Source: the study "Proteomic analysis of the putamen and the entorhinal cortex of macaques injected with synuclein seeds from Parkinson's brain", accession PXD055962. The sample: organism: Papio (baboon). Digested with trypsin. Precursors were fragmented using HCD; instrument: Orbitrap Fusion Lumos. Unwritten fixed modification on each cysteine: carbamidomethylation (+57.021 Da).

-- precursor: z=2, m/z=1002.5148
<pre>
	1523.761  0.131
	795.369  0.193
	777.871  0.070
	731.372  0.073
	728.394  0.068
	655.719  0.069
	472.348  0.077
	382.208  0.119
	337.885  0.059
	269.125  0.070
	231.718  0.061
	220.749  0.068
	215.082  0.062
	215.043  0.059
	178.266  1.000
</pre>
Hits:
* GPNIVGPYGLLQPFADAM[+15.9949]K (60%)
* something else (40%)
Neutral mass: 2003.015 Da
Explained peaks:
269.125 → b3
382.208 → b4
731.372 → y7-CH4SO
795.369 → y7
1523.761 → y14